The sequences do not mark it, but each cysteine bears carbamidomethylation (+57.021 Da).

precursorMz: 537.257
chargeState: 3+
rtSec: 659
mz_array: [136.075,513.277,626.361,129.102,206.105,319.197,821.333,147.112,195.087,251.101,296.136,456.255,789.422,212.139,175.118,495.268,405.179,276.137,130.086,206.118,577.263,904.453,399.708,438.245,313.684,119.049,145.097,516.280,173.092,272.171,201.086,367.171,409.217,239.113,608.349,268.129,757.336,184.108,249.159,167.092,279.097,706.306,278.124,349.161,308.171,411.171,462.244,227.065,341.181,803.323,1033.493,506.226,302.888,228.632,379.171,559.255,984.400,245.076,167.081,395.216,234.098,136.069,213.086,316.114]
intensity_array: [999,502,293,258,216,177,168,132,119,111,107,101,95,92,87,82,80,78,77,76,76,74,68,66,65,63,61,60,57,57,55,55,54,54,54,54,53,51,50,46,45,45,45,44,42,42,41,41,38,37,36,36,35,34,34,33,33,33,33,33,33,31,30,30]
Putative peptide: M[Oxidation]KETAEN[Deamidated]YLGHTAK [high]
Mods: oxidation on M1 and deamidation on N7; Monoisotopic mass: 1608.7454 Da; Explained intensity: 82%; Cleavages seen: 11 of 13; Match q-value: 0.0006; Protein: Stress-70 protein, mitochondrial (Hspa9, P38647); Location: 174-187; Neutral mass: 1608.749 Da
Assigned peaks:
129.10,y1-H2O
130.09,y1-NH3
136.08,imm(Y)
145.10,int TA-CO
147.11,y1
167.09,int GH-CO
173.09,int TA
195.09,int GH
201.09,int AE
212.14,b2-CH4SO
227.07,int EN[Deamidated]-H2O
228.63,y4++
239.11,int HT
245.08,int EN[Deamidated]
251.10,int N[Deamidated]Y-CO
276.14,b2
278.12,int GHT-H2O
279.10,int N[Deamidated]Y
296.14,int GHT
308.17,int LGH
313.68,y6++
316.11,int AEN[Deamidated]
319.20,y3
341.18,b3-CH4SO
367.17,int GHTA
395.22,y7++
405.18,b3
409.22,int LGHT
411.17,b7++
438.25,y4-H2O
456.26,y4
495.27,y5-H2O
506.23,b4
513.28,y5
559.26,b5-H2O
577.26,b5
608.35,y6-H2O
626.36,y6
706.31,b6
757.34,b7-CH4SO
789.42,y7
803.32,b7-H2O
821.33,b7
904.45,y8
984.40,b8
1033.49,y9

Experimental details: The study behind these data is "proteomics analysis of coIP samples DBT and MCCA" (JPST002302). Sample organism: Mus musculus. Sample conditions: treatment: anti-MCCA antibody pull-down. For digestion, trypsin was used. The instrument in this experiment was Q Exactive; ions were fragmented by HCD.